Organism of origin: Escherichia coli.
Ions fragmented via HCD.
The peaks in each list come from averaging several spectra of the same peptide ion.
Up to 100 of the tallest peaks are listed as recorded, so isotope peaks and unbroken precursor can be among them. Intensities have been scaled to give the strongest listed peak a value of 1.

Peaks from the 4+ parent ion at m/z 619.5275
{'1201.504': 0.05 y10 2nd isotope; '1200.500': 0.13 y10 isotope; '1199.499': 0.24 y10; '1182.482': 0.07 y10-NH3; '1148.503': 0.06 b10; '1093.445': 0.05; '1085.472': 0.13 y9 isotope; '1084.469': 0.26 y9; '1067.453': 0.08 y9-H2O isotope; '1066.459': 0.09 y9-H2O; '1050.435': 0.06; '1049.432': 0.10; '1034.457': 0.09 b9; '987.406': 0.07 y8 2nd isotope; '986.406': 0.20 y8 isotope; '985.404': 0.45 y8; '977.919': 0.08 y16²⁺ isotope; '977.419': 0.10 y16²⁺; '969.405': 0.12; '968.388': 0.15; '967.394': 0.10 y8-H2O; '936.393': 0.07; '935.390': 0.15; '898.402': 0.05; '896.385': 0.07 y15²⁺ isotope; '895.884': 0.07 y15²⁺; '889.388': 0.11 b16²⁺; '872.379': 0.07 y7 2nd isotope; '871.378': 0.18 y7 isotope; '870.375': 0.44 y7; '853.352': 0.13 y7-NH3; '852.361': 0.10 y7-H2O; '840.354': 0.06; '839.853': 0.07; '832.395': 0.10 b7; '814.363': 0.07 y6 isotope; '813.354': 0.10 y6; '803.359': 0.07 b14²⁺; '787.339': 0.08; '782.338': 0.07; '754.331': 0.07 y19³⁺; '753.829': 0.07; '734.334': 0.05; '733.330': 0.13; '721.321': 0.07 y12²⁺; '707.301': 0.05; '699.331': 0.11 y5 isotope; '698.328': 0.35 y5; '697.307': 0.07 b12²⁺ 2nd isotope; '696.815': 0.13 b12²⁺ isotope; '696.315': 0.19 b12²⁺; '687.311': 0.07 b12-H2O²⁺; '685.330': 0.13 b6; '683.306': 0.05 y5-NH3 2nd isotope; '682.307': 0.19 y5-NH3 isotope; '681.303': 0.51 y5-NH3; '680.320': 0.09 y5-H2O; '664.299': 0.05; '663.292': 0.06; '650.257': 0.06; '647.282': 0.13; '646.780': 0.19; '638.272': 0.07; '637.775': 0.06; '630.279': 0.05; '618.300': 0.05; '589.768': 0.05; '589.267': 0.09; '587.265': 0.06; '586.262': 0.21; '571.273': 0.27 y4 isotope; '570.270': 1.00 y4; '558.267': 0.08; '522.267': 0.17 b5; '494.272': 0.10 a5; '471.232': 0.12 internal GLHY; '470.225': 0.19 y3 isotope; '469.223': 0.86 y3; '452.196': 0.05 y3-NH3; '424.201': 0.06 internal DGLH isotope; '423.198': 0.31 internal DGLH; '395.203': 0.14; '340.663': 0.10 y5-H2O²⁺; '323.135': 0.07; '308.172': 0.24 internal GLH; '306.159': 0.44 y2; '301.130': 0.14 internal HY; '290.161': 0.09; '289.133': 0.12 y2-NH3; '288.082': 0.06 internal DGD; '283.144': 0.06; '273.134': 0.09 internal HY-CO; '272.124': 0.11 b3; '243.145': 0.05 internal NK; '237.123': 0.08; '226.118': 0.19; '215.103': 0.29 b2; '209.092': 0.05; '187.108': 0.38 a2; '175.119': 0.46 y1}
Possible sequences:
1. VDGLHYFSDNKDVDGDQTYMR | 99%
Molecular formula: C106H155N29O38S
Theoretical neutral mass: 2474.0809 Da
Backbone bonds with an ion: 17 of 20
Source protein: Outer membrane porin C (ompC, P06996)
Location: 38-58